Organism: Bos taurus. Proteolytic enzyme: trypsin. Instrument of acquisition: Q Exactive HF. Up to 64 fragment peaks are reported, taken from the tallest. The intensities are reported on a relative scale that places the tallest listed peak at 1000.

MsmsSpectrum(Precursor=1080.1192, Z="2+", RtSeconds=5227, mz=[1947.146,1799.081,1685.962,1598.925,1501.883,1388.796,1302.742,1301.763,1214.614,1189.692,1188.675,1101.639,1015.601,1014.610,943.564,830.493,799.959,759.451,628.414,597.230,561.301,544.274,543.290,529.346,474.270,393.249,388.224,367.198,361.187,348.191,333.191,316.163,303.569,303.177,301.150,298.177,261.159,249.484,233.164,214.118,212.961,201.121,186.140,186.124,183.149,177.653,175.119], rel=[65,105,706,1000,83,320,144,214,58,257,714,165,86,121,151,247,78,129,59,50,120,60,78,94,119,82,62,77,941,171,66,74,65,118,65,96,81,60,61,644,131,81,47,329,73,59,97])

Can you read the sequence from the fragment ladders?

Neutral mass 2158.224 Da (precursor m/z 1080.1192, 2+).

y series from the C-terminal end, starting value H2O + H+ (19.018):
y1 175.119: +156.101 = R
y 303.177: +128.058 = a gap that fits Q, or A + G (order open)
y 529.346: +226.169 = a gap consistent with L/I + L/I
y 628.414: +99.068 = V
y 759.451: +131.037 = M
y 830.493: +71.042 = A
y 943.564: +113.071 = L/I
y 1014.610: +71.046 = A
y 1101.639: +87.029 = S
y 1188.675: +87.036 = S
y 1301.763: +113.088 = L/I
y 1388.796: +87.033 = S
y 1501.883: +113.087 = L/I
y 1598.925: +97.042 = P
y 1685.962: +87.037 = S
Intact peptide (MH+) less the final y ion: 473.27 = residues left unassigned

Reading from the N-terminal end, the b series starts at a proton (1.007):
b2 214.118: +213.111 = a gap that fits G + R, or N + V (order open)
b3 361.187: +147.069 = F
b4 474.270: +113.083 = L/I
b5 561.301: +87.031 = S

Combined: [213.111 Da]FLSPLSLSSALAMV[226.169 Da][128.058 Da]R. These steps give only the mass of each gap. Read L as L or I.

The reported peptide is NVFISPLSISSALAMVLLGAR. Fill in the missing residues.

NV accounts for the 213.111 gap (calc. 213.111).
LL accounts for the 226.169 gap (calc. 226.168).
GA accounts for the 128.058 gap (calc. 128.059).
Peptide mass: 2158.218 Da (calculated).

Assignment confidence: 99%
Marked peaks:
y1 +R 175.119
y3 +GA 303.177
y5 +LL 529.346
y6 +V 628.414
y7 +M 759.451
y8 +A 830.493
y9 +L 943.564
y10 +A 1014.610
y11 +S 1101.639
y12 +S 1188.675
y13 +I 1301.763
y14 +S 1388.796
y15 +L 1501.883
y16 +P 1598.925
y16++ 799.959
y17 +S 1685.962
b2 +NV 214.118
b3 +F 361.187
b4 +I 474.270
b5 +S 561.301
b5-H2O 543.290
b5-NH3 544.274
a2 186.124
a3 333.191
int. IS 201.121
int. FI-CO 233.164
int. FI 261.159
int. ISP 298.177
int. FIS 348.191